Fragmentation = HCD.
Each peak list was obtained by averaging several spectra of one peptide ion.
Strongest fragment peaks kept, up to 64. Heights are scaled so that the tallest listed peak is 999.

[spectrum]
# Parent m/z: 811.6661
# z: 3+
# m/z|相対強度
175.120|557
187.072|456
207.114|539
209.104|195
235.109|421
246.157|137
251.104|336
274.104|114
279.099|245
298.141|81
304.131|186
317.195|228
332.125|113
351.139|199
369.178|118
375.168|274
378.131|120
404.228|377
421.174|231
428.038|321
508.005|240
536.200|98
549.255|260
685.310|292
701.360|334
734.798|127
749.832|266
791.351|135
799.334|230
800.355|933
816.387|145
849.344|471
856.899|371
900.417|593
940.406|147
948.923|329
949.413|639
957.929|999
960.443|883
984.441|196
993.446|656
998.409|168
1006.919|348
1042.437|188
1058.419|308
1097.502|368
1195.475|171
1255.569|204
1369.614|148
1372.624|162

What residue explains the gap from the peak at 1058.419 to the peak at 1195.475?
Here the gap is 137.056, a match for histidine (H) with its residue mass of 137.059.

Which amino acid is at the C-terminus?
Arginine (R).

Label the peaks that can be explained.
175.120 -> y(1); 187.072 -> b(2); 207.114 -> int YA-28; 235.109 -> int YA; 246.157 -> y(2); 251.104 -> int DY-28; 274.104 -> int ADS; 279.099 -> int DY; 317.195 -> y(3); 332.125 -> b(3)-18; 404.228 -> y(4); 421.174 -> b(4); 536.200 -> b(5); 549.255 -> y(11)-98^2+; 685.310 -> y(14)-98^2+; 701.360 -> y(7)-98; 749.832 -> y(15)-98^2+; 799.334 -> y(7); 800.355 -> y(16)-98^2+; 816.387 -> y(8)-98; 849.344 -> y(16)^2+; 856.899 -> y(17)-98^2+; 900.417 -> y(18)-98^2+; 940.406 -> y(18)-18^2+; 957.929 -> y(19)-98^2+; 960.443 -> y(10)-98; 993.446 -> y(20)-98^2+; 998.409 -> y(19)-17^2+; 1006.919 -> y(19)^2+; 1042.437 -> y(20)^2+; 1058.419 -> y(10); 1097.502 -> y(11)-98; 1195.475 -> y(11); 1255.569 -> y(13)-98; 1369.614 -> y(14)-98

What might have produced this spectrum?
  ADYADSLTENGTHGSDS(+79.97)VESAAR (good, 95%)

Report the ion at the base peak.
The ion y(19)-98^2+ accounts for m/z 957.929: the last 19 residues (DSLTENGTHGSDSVESAAR), charge 2+ after loss of phosphoric acid.

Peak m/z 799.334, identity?
That peak, m/z 799.334, is y(7): the last 7 residues (SVESAAR), charge 1+.